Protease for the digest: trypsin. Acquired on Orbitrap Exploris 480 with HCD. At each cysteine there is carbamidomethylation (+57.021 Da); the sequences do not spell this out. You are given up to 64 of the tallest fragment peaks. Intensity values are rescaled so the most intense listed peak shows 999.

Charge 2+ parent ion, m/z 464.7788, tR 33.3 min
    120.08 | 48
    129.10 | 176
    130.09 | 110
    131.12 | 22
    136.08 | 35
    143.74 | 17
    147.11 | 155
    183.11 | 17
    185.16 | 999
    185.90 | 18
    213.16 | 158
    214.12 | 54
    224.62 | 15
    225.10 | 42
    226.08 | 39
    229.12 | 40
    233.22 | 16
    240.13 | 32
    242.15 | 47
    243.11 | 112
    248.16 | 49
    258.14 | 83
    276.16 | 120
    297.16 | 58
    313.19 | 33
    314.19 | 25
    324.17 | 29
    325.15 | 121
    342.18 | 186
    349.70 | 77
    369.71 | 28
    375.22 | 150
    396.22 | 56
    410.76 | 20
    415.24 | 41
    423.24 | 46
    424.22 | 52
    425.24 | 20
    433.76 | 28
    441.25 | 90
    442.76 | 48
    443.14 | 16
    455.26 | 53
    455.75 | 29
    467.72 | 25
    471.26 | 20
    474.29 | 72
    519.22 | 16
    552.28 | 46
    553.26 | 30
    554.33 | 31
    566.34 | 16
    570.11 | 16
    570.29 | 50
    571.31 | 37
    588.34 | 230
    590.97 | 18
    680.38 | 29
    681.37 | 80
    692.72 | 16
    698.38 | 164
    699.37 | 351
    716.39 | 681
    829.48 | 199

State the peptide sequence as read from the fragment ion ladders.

The precursor ion at m/z 464.7788 carries charge 2+, so its neutral mass is 927.543 Da.

y series, read from the C-terminus, beginning at water plus a proton (19.018):
y1 147.11: +128.09 = K
y2 276.16: +129.05 = E
y3 375.22: +99.06 = V
y4 474.29: +99.07 = V
y5 588.34: +114.05 = N
y6 716.39: +128.05 = Q
y7 829.48: +113.09 = L/I
From the final y ion to the whole peptide (MH+): 99.07 = V

The b series goes from the N-terminus, and its starting value is a proton (1.007):
b2 213.16: +212.15 = a gap (could be L/I + V, in either order)
b4 455.26: +242.10 = a gap (could be N + Q, in either order)
b5 554.33: +99.07 = V
Remaining mass between the last b ion and MH+ - H2O: 356.21 = an open gap

The matched peptide reads VIQNVVEK and has a calculated mass of 927.539 Da. These steps cannot tell L from I.

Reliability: 99%
Peak labels: 147.11 (y1 +K), 276.16 (y2 +E), 375.22 (y3 +V), 474.29 (y4 +V), 588.34 (y5 +N), 716.39 (y6 +Q), 829.48 (y7 +I), 415.24 (y7++), 213.16 (b2 +VI), 455.26 (b4 +QN), 554.33 (b5 +V), 129.10 (y1-H2O), 130.09 (y1-NH3), 258.14 (y2-H2O), 571.31 (y5-NH3), 698.38 (y6-H2O), 699.37 (y6-NH3), 349.70 (y6-H2O++), 185.16 (a2), 214.12 (internal NV), 229.12 (internal VE), 242.15 (internal IQ), 243.11 (internal QN), 313.19 (internal NVV), 342.18 (internal QNV), 441.25 (internal QNVV)